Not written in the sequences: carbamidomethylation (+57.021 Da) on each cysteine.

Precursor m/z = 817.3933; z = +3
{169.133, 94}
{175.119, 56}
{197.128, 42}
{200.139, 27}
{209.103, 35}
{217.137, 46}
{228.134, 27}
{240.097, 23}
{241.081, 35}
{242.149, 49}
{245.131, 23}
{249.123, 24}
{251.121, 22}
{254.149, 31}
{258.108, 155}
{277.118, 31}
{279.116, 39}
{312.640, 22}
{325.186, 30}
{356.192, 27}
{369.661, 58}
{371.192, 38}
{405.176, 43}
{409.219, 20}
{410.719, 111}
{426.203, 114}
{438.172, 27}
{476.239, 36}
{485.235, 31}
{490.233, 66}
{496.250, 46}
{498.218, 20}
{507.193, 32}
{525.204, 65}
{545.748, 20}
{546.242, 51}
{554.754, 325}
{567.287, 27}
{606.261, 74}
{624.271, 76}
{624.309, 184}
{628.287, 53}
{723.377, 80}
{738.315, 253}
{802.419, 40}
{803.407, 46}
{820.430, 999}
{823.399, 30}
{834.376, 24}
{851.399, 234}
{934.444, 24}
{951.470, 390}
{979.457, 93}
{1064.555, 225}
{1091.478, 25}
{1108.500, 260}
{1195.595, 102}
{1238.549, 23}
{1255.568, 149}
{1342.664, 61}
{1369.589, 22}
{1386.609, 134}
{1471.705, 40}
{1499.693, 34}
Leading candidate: HADNSVNIQEFMIMPVGASSFR
Confidence: 99%
Calculated mass: 2449.1518 Da; Mass error: +2.5 ppm; Intensity explained: 99%; Bonds covered: 18 of 21; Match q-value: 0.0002; From protein: Enolase (eno, A3DBQ5); Protein's organism: Acetivibrio thermocellus; Neutral mass: 2449.158 Da
Ions assigned: y1 175.119 | y3 409.219 | y4 496.250 | y5 567.287 | y6 624.309 | y7 723.377 | y8 820.430 | y8++ 410.719 | y9 951.470 | y9++ 476.239 | y10 1064.555 | y11 1195.595 | y12 1342.664 | y13 1471.705 | b2 209.103 | b4 438.172 | b5 525.204 | b6 624.271 | b6++ 312.640 | b7 738.315 | b7++ 369.661 | b8 851.399 | b8++ 426.203 | b9 979.457 | b9++ 490.233 | b10 1108.500 | b10++ 554.754 | b11 1255.568 | b11++ 628.287 | b12 1386.609 | b13 1499.693 | y8-H2O 802.419 | y8-NH3 803.407 | y9-NH3 934.444 | b5-H2O 507.193 | b6-H2O 606.261 | b8-NH3 834.376 | b10-NH3 1091.478 | b10-H2O++ 545.748 | b10-NH3++ 546.242 | b11-NH3 1238.549 | b12-NH3 1369.589 | a8 823.399 | int(PV-CO) 169.133 | int(PV) 197.128 | int(NI-CO) 200.139 | int(MI-CO) 217.137 | int(NI) 228.134 | int(QE-H2O) 240.097 | int(IQ) 242.149 | int(MI) 245.131 | int(EF-CO) 249.123 | int(FM-CO) 251.121 | int(PVG) 254.149 | int(QE) 258.108 | int(EF) 277.118 | int(FM) 279.116 | int(PVGA) 325.186 | int(NIQ) 356.192 | int(IQE) 371.192 | int(QEF) 405.176 | int(NIQE) 485.235

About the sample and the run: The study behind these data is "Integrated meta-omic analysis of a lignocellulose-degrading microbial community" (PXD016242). The sample: organism: SEM1b microbial consortium (Ruminiclostridium thermocellum, Coprothermobacter proteolyticus, Methanothermobacter thermautotrophicus and others); material: cells from culture; medium: spruce cellulose medium; time: 13 h. The sample was digested using trypsin. Setup: Q Exactive, HCD.